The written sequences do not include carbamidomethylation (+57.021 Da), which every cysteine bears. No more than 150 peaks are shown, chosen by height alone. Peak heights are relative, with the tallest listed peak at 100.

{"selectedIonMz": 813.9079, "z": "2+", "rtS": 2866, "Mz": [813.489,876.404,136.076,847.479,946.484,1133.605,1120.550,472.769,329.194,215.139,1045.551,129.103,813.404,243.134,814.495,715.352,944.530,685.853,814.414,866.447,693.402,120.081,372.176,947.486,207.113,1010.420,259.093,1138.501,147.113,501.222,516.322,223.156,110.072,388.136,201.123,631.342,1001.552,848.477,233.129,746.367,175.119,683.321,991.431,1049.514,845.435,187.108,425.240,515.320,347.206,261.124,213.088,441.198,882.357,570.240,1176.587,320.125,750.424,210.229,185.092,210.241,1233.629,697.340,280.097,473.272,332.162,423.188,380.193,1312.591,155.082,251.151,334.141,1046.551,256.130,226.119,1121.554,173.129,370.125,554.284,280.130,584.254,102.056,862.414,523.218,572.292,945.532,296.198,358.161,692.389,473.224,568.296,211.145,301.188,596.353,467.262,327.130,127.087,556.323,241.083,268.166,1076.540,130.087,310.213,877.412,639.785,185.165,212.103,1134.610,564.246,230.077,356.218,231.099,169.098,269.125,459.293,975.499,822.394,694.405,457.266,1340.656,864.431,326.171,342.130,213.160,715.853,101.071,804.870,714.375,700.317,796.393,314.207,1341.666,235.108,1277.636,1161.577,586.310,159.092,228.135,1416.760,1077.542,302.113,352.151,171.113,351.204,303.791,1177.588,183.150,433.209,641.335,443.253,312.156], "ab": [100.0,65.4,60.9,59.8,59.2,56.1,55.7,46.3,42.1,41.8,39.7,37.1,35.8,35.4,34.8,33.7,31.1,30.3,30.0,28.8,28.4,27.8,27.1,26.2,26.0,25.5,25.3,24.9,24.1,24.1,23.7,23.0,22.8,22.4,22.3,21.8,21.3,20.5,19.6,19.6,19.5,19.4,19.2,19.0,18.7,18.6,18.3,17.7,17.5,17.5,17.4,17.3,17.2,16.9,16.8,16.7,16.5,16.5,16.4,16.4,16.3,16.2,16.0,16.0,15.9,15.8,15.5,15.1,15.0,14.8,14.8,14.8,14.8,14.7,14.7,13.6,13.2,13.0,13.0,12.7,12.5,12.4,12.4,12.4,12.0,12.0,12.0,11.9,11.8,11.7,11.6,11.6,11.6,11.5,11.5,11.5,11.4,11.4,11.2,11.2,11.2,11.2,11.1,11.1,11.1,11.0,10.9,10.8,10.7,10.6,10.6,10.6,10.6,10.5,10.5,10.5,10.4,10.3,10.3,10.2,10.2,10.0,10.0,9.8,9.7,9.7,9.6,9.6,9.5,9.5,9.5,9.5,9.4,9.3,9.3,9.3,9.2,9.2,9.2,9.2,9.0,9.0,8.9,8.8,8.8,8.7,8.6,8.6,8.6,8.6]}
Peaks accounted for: 136.08: imm. Y, 946.48: y9, 1045.55: y10, 129.10: y1-H2O, 947.49: y9 iso1, 147.11: y1, 631.34: y6, 746.37: y7, 845.44: y8, 187.11: b2, 1176.59: y11, 332.16: b3-H2O, 1046.55: y10 iso1, 130.09: y1-NH3, 564.25: b5-H2O, 169.10: b2-H2O, 459.29: y4, 1277.64: y12, 1177.59: y11 iso1, 433.21: b4-H2O
Suggested sequence: VSYTMVTVDGDNVVK [confident]
Modifications: none | Precursor error: +2.6 ppm | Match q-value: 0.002 | From protein: Uncharacterized protein LOC116298900 (LOC116298900, A0A6P8I7V3) | Location: 191-205 | Order not fixed by the main ion series: V1-S2, G10-D11, N12-V14

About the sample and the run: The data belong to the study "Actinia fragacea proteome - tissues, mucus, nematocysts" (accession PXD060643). organism=Actinia fragacea. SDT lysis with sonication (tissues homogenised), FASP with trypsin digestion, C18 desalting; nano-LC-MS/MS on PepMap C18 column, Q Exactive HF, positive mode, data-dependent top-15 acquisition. Experimental condition: extract: SDT buffer protein extract, trypsin digest. Proteins were cut into peptides with trypsin. Acquisition: HCD on Q Exactive HF.